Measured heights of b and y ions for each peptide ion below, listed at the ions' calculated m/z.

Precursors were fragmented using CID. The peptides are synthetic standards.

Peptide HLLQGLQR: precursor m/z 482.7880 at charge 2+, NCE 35
175.119 | 30 (y1); 246.650 | 80 (b4^2)
251.150 | 440 (b2); 303.178 | 20 (y2)
357.716 | 30 (y6^2); 364.234 | 50 (b3)
416.262 | 10 (y3); 473.283 | 480 (y4)
492.293 | 60 (b4); 549.314 | 10 (b5)
601.342 | 220 (y5); 662.398 | 30 (b6)
714.426 | 1000 (y6); 790.457 | 40 (b7)
827.510 | 230 (y7)

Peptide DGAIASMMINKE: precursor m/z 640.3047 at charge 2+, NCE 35
244.093 | 102 (b3); 276.155 | 45 (y2)
357.177 | 136 (b4); 390.198 | 114 (y3)
428.214 | 80 (b5); 503.282 | 182 (y4)
515.246 | 80 (b6); 518.762 | 45 (y9^2)
554.280 | 11 (y10^2); 566.778 | 602 (b11^2)
582.791 | 1000 (y11^2); 634.323 | 11 (y5)
646.286 | 34 (b7); 765.363 | 57 (y6)
777.327 | 125 (b8); 852.395 | 148 (y7)
890.411 | 170 (b9); 923.432 | 239 (y8)
1004.454 | 102 (b10); 1036.517 | 45 (y9)
1132.549 | 205 (b11)

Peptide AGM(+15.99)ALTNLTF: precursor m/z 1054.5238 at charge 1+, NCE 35
347.138 | 10 (b4); 380.218 | 20 (y3)
460.222 | 80 (b5); 561.270 | 120 (b6)
595.309 | 120 (y5); 675.313 | 180 (b7)
708.393 | 70 (y6); 779.430 | 50 (y7)
788.397 | 1000 (b8); 889.445 | 850 (b9)
926.465 | 40 (y8); 983.487 | 30 (y9)

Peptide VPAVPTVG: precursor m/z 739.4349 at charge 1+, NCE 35
268.166 | 140 (b3); 276.155 | 20 (y3)
367.234 | 270 (b4); 373.208 | 1000 (y4)
464.287 | 20 (b5); 472.277 | 80 (y5)
565.334 | 170 (b6); 640.366 | 50 (y7)
664.403 | 740 (b7)

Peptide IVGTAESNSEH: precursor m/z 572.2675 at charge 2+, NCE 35
213.160 | 180 (b2); 270.181 | 30 (b3)
371.229 | 60 (b4); 372.151 | 50 (y3)
387.157 | 10 (y7^2); 442.266 | 80 (b5)
466.191 | 110 (y9^2); 486.194 | 90 (y4)
515.725 | 150 (y10^2); 658.341 | 20 (b7)
702.269 | 250 (y6); 772.384 | 20 (b8)
773.306 | 270 (y7); 874.354 | 80 (y8)
931.375 | 1000 (y9); 988.458 | 40 (b10)
1030.444 | 20 (y10)

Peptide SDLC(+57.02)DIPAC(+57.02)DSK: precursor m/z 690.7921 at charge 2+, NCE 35
234.145 | 20 (y2); 316.150 | 40 (b3)
349.172 | 20 (y3); 476.181 | 50 (b4)
509.202 | 40 (y4); 533.221 | 50 (y9^2)
580.240 | 20 (y5); 589.763 | 160 (y10^2)
591.208 | 120 (b5); 647.276 | 10 (y11^2)
677.292 | 1000 (y6); 704.292 | 270 (b6)
790.376 | 110 (y7); 801.345 | 10 (b7)
872.382 | 30 (b8); 905.403 | 160 (y8)
1032.412 | 20 (b9); 1065.434 | 90 (y9)
1147.439 | 30 (b10); 1234.471 | 20 (b11)

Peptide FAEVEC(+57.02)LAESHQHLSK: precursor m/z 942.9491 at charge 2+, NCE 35
347.229 | 78 (y3); 348.155 | 141 (b3)
447.224 | 94 (b4); 484.288 | 375 (y4)
575.304 | 31 (y10^2); 576.266 | 94 (b5)
612.346 | 219 (y5); 637.280 | 47 (b11^2)
655.320 | 109 (y11^2); 701.309 | 31 (b12^2)
719.841 | 234 (y12^2); 736.297 | 62 (b6)
749.405 | 469 (y6); 769.375 | 859 (y13^2)
826.380 | 875 (b14^2); 833.896 | 297 (y14^2)
836.437 | 781 (y7); 849.381 | 234 (b7)
869.896 | 812 (b15^2); 920.418 | 344 (b8)
965.480 | 578 (y8); 1036.517 | 1000 (y9)
1049.461 | 188 (b9); 1136.493 | 109 (b10)
1149.601 | 344 (y10); 1273.552 | 219 (b11)
1309.632 | 422 (y11); 1401.610 | 422 (b12)
1438.674 | 375 (y12); 1537.743 | 47 (y13)
1538.669 | 234 (b13); 1651.753 | 94 (b14)

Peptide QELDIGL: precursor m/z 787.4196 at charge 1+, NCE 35
258.108 | 40 (b2); 302.207 | 40 (y3)
371.193 | 140 (b3); 417.234 | 30 (y4)
486.219 | 370 (b4); 530.318 | 100 (y5)
599.304 | 1000 (b5); 656.325 | 800 (b6)
659.361 | 10 (y6)

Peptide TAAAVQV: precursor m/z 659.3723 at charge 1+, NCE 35
244.129 | 40 (b3); 246.145 | 110 (y2)
315.166 | 160 (b4); 345.213 | 140 (y3)
414.235 | 1000 (b5); 416.250 | 90 (y4)
487.287 | 200 (y5); 542.293 | 720 (b6)

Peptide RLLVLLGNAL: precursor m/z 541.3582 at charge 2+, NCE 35
203.139 | 20 (y2); 374.203 | 60 (y4)
383.277 | 30 (b3); 440.292 | 100 (b8^2)
475.811 | 1000 (b9^2); 482.345 | 100 (b4)
487.287 | 90 (y5); 595.429 | 110 (b5)
600.372 | 70 (y6); 699.440 | 20 (y7)
708.513 | 240 (b6); 765.535 | 30 (b7)
879.577 | 80 (b8); 950.615 | 60 (b9)

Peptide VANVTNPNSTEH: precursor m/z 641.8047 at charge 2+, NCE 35
285.119 | 190 (y2); 342.651 | 10 (y6^2)
384.224 | 240 (b4); 386.167 | 60 (y3)
399.672 | 30 (y7^2); 450.196 | 50 (y8^2)
473.199 | 70 (y4); 485.272 | 170 (b5)
499.731 | 40 (y9^2); 556.752 | 390 (y10^2)
587.242 | 120 (y5); 592.271 | 250 (y11^2)
599.315 | 350 (b6); 684.295 | 990 (y6)
696.367 | 20 (b7); 798.338 | 800 (y7)
810.410 | 20 (b8); 897.442 | 40 (b9)
899.385 | 1000 (y8); 998.490 | 150 (b10)
1112.497 | 50 (y10); 1127.533 | 130 (b11)

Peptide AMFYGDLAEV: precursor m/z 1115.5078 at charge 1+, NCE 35
546.277 | 20 (y5); 603.298 | 30 (y6)
685.265 | 70 (b6); 766.362 | 90 (y7)
798.349 | 300 (b7); 869.386 | 700 (b8)
913.430 | 120 (y8); 998.429 | 1000 (b9)

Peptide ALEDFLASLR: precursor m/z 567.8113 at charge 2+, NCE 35
175.119 | 50 (y1); 185.128 | 190 (b2)
288.203 | 170 (y2); 314.171 | 80 (b3)
375.235 | 840 (y3); 411.229 | 20 (y7^2)
429.198 | 140 (b4); 446.272 | 1000 (y4)
475.751 | 230 (y8^2); 532.293 | 100 (y9^2)
559.356 | 710 (y5); 576.266 | 170 (b5)
689.350 | 560 (b6); 706.425 | 270 (y6)
760.388 | 560 (b7); 821.452 | 530 (y7)
847.420 | 120 (b8); 950.494 | 910 (y8)
960.504 | 60 (b9)

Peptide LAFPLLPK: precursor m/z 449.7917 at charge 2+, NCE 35
147.113 | 20 (y1); 185.128 | 350 (b2)
244.166 | 80 (y2); 284.197 | 100 (y5^2)
332.197 | 190 (b3); 357.250 | 20 (y3)
357.731 | 570 (y6^2); 393.250 | 50 (y7^2)
429.250 | 10 (b4); 470.334 | 20 (y4)
542.334 | 20 (b5); 567.386 | 490 (y5)
655.418 | 90 (b6); 714.455 | 1000 (y6)
752.471 | 20 (b7); 785.492 | 90 (y7)